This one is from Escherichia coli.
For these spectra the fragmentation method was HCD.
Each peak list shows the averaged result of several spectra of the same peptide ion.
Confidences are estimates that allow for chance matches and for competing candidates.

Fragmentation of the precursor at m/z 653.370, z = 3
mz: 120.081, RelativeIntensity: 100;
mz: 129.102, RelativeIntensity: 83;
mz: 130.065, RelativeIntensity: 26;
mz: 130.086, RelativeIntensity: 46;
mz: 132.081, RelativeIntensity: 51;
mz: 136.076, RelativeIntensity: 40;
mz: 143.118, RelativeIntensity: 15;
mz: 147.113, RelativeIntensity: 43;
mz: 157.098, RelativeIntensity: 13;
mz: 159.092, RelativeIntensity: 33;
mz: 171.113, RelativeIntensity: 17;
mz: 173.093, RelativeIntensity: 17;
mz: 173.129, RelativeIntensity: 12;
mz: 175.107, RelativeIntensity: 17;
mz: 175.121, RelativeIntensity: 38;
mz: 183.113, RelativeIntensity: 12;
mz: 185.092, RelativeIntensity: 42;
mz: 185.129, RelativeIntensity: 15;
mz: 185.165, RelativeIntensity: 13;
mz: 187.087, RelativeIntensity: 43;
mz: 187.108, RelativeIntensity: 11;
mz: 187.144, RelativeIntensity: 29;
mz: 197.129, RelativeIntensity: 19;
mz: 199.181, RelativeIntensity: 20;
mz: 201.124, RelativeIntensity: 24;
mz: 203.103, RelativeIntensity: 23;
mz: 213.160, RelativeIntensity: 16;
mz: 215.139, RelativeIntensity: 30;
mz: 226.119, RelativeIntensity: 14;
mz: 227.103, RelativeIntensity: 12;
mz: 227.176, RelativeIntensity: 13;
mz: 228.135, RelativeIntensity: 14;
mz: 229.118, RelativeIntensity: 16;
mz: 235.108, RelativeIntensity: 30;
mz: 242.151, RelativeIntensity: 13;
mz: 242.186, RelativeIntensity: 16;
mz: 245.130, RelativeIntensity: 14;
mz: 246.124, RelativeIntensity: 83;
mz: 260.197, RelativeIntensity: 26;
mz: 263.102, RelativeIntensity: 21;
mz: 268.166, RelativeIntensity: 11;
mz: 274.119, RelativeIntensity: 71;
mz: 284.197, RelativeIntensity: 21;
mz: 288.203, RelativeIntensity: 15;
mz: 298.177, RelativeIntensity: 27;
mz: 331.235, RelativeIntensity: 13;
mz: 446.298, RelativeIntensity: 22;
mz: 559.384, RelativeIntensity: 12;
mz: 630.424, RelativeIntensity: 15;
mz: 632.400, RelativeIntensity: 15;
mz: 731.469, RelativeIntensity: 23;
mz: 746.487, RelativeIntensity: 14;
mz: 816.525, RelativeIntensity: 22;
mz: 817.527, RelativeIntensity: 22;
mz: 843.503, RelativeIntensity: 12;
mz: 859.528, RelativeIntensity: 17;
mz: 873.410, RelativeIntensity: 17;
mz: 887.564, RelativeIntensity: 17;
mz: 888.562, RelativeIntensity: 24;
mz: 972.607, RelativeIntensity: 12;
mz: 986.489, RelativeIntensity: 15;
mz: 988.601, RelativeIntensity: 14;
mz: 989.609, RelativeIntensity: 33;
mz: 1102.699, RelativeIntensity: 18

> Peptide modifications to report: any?
Negative.

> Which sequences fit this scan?
SWLDNKELLQTAISVLK, 0.99

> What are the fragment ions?
y1-H2O (129.102); y1-NH3 (130.086); y1 (147.113); immonium W (159.092); y4-NH3 2+ (215.139); y2-H2O (242.186); a2 (246.124); y2 (260.197); b2 (274.119); y4 (446.298); y5 (559.384); y6 (630.424); y7 (731.469); y8 (859.528); b7 (873.410); y9 (972.607); b8 (986.489)

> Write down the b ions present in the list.
b2, b7 and b8.